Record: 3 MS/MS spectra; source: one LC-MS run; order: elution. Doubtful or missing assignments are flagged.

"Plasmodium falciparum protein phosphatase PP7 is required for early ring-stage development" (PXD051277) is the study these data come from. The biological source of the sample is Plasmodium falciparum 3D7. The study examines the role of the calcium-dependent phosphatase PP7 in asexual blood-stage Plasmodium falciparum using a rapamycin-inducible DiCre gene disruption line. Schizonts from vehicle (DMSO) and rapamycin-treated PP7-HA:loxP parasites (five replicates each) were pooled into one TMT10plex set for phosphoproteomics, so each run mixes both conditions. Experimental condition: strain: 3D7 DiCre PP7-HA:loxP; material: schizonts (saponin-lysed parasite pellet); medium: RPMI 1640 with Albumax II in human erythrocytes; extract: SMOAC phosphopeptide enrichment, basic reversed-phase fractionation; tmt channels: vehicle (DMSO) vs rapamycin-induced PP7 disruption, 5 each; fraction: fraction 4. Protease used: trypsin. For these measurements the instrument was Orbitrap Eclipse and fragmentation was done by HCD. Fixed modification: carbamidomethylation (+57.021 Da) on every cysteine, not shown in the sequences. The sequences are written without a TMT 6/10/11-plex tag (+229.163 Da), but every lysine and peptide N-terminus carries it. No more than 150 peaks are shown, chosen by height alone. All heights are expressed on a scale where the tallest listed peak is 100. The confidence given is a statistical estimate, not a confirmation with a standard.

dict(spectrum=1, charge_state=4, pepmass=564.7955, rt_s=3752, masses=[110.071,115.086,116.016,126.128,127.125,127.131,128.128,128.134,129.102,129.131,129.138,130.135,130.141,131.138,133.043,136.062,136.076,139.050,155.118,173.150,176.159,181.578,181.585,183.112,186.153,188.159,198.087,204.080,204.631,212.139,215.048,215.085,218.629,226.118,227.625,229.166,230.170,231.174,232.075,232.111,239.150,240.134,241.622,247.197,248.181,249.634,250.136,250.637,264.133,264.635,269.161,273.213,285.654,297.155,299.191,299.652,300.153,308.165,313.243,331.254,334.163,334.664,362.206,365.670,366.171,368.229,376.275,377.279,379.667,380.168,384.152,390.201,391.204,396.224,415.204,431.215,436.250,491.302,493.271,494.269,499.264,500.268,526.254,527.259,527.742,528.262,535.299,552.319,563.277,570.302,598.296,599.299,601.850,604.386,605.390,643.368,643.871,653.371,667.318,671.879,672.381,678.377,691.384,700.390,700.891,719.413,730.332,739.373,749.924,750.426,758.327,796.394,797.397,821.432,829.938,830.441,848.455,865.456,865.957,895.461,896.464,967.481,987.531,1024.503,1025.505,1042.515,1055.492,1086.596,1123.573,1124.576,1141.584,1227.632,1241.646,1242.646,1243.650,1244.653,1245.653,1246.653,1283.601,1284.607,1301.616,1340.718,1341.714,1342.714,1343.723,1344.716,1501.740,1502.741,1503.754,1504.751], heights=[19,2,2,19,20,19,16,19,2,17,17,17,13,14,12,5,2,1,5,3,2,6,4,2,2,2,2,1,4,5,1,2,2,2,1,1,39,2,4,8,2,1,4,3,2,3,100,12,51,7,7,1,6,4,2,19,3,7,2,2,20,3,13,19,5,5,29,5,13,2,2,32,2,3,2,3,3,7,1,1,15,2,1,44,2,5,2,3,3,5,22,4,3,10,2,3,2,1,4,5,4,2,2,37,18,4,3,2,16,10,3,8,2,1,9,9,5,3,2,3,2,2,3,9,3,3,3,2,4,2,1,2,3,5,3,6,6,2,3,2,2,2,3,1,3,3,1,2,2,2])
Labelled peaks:
* 376.275 = y1
* 491.302 = y2
* 604.386 = y3
* 719.413 = y4
* 848.455 = y5
* 552.319 = y7++
* 601.850 = y8++
* 643.368 = y9++
* 671.879 = y10++
* 700.390 = y11++
* 749.924 = y12++
* 829.938 = y13++
* 865.456 = y14++
* 390.201 = b1
* 527.259 = b2
* 264.133 = b2++
* 598.296 = b3
* 299.652 = b3++
* 758.327 = b4
* 379.667 = b4++
* 527.742 = b8++
* 987.531 = y6-NH3
* 494.269 = y6-NH3++
* 1086.596 = y7-NH3
* 691.384 = y11-H2O++
* 821.432 = y13-NH3++
* 362.206 = a1
* 499.264 = a2
* 570.302 = a3
* 730.332 = a4
* 155.118 = internal T[Dehydrated]V-CO
* 183.112 = internal T[Dehydrated]V
* 198.087 = internal GGT[Dehydrated]
* 204.080 = internal AC-CO
* 232.075 = internal AC
* 240.134 = internal GT[Dehydrated]V
* 297.155 = internal VGGT[Dehydrated]
* 110.071 = H immonium
* 133.043 = C(cam) immonium
* 230.170 = whole tag
* 126.128 = reporter
* 127.125 = reporter
* 127.131 = reporter
* 128.128 = reporter
* 128.134 = reporter
* 129.131 = reporter
* 129.138 = reporter
* 130.135 = reporter
* 130.141 = reporter
* 131.138 = reporter
* 231.174 = whole tag iso1
* 264.635 = b2++ iso1
* 300.153 = b3++ iso1
* 377.279 = y1 iso1
* 380.168 = b4++ iso1
* 391.204 = b1 iso1
* 500.268 = a2 iso1
* 528.262 = b2 iso1
* 599.299 = b3 iso1
* 605.390 = y3 iso1
* 643.871 = y9++ iso1
* 672.381 = y10++ iso1
* 700.891 = y11++ iso1
* 750.426 = y12++ iso1
* 830.441 = y13++ iso1
* 865.957 = y14++ iso1
Best hit: CHACVGGT[Dehydrated]VVREDIDK (confidence 0.90)

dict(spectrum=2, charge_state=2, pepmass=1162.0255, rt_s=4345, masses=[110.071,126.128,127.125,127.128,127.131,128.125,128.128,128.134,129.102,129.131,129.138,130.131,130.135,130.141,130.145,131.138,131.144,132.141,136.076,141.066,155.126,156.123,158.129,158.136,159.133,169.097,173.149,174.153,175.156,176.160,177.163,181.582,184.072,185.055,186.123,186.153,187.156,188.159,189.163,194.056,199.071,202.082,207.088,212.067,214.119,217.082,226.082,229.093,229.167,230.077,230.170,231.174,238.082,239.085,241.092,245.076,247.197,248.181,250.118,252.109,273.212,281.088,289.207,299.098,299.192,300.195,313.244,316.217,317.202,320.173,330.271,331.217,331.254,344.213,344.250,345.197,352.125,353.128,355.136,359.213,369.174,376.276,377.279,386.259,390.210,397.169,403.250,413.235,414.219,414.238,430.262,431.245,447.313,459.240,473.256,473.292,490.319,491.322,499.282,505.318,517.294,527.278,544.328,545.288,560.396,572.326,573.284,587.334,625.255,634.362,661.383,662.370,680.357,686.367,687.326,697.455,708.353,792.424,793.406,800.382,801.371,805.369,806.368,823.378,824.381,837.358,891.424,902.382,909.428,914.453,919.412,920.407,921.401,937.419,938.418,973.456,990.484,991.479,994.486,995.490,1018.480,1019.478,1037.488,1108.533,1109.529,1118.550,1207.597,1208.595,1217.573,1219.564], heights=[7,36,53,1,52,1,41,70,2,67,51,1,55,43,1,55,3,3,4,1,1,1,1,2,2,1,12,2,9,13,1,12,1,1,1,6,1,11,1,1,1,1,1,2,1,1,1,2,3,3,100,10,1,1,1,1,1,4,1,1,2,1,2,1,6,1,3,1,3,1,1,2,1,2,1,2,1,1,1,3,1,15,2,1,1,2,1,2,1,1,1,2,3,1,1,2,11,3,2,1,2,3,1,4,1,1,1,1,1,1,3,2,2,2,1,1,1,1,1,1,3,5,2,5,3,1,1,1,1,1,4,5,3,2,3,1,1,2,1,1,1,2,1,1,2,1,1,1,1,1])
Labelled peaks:
* 376.276 = y1
* 490.319 = y2
* 661.383 = y4
* 792.424 = y5
* 317.202 = b1
* 431.245 = b2
* 545.288 = b3
* 708.353 = b4
* 823.378 = b5
* 937.419 = b6
* 473.292 = y2-NH3
* 587.334 = y3-NH3
* 413.235 = b2-H2O
* 414.219 = b2-NH3
* 527.278 = b3-H2O
* 805.369 = b5-H2O
* 919.412 = b6-H2O
* 1018.480 = b7-H2O
* 289.207 = a1
* 403.250 = a2
* 517.294 = a3
* 680.357 = a4
* 909.428 = a6
* 136.076 = Y immonium
* 230.170 = whole tag
* 126.128 = reporter
* 127.125 = reporter
* 127.128 = reporter
* 127.131 = reporter
* 128.125 = reporter
* 128.128 = reporter
* 128.134 = reporter
* 129.131 = reporter
* 129.138 = reporter
* 130.131 = reporter
* 130.135 = reporter
* 130.141 = reporter
* 130.145 = reporter
* 131.138 = reporter
* 131.144 = reporter
* 132.141 = reporter iso1
* 231.174 = whole tag iso1
* 377.279 = y1 iso1
* 414.238 = b2-H2O iso1
* 491.322 = y2 iso1
* 806.368 = b5-H2O iso1
* 824.381 = b5 iso1
* 938.418 = b6 iso1
Best hit: SNNYDNVVNS[Phospho]N[Deamidated]MGNNK (confidence 0.40); else SNNYDNVVN[Deamidated]S[Phospho]NMGNNK (confidence 0.35); else SNNYDN[Deamidated]VVNS[Phospho]NMGNNK (confidence 0.10); else something else (confidence 0.15)

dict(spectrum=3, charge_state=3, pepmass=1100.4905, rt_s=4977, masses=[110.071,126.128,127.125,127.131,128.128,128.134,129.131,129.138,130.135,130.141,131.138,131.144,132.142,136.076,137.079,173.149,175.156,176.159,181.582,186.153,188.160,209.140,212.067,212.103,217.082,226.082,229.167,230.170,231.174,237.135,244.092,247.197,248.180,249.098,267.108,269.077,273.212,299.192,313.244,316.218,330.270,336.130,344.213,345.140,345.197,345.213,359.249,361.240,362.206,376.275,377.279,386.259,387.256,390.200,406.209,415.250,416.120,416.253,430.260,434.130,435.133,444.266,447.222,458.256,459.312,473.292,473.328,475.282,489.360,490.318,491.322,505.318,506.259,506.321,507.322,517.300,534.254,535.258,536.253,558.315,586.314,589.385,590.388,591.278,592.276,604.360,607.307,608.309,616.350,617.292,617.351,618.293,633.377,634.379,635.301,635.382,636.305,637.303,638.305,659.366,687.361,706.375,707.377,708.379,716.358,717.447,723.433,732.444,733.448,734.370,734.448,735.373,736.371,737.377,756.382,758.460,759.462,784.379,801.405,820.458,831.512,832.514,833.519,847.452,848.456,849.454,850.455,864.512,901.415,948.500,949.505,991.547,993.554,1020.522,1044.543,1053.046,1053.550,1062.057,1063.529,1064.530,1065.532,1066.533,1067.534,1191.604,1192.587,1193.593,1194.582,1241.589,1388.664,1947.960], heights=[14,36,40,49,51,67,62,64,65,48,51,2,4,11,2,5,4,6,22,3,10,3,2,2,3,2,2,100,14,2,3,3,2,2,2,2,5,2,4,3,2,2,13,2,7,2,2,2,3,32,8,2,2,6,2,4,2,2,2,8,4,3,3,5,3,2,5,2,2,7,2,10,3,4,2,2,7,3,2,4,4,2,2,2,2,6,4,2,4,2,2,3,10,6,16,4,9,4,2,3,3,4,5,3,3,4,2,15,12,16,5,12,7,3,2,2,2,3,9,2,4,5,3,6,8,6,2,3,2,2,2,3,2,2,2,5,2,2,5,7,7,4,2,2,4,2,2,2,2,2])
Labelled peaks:
* 376.275 = y1
* 505.318 = y2
* 633.377 = y3
* 732.444 = y4
* 831.512 = y5
* 390.200 = b1
* 447.222 = b2
* 534.254 = b3
* 635.301 = b4
* 734.370 = b5
* 847.452 = b6
* 948.500 = b7
* 1063.529 = b8
* 359.249 = y1-NH3
* 616.350 = y3-NH3
* 617.292 = b4-H2O
* 716.358 = b5-H2O
* 362.206 = a1
* 506.259 = a3
* 607.307 = a4
* 706.375 = a5
* 345.140 = internal TDQ
* 110.071 = H immonium
* 136.076 = Y immonium
* 230.170 = whole tag
* 126.128 = reporter
* 127.125 = reporter
* 127.131 = reporter
* 128.128 = reporter
* 128.134 = reporter
* 129.131 = reporter
* 129.138 = reporter
* 130.135 = reporter
* 130.141 = reporter
* 131.138 = reporter
* 131.144 = reporter
* 132.142 = reporter iso1
* 137.079 = Y immonium iso1
* 231.174 = whole tag iso1
* 377.279 = y1 iso1
* 506.321 = y2 iso1
* 507.322 = y2 iso2
* 535.258 = b3 iso1
* 608.309 = a4 iso1
* 617.351 = y3-NH3 iso1
* 634.379 = y3 iso1
* 635.382 = y3 iso2
* 636.305 = b4 iso1
* 637.303 = b4 iso2
* 638.305 = b4 iso3
* 733.448 = y4 iso1
* 734.448 = y4 iso2
* 735.373 = b5 iso1
* 736.371 = b5 iso2
* 737.377 = b5 iso3
* 949.505 = b7 iso1
Best hit: CGSTVITDQYVS[Phospho]GQDN[Deamidated]S[Phospho]EHVVQEK (confidence 0.35); else CGSTVITDQYVS[Phospho]GQ[Deamidated]DNS[Phospho]EHVVQEK (confidence 0.20); else CGSTVITDQ[Deamidated]YVS[Phospho]GQDNS[Phospho]EHVVQEK (confidence 0.15); else CGSTVITDQY[Phospho]VSGQDNS[Phospho]EHVVQEK selected as M+1 (confidence 0.05); else something else (confidence 0.25)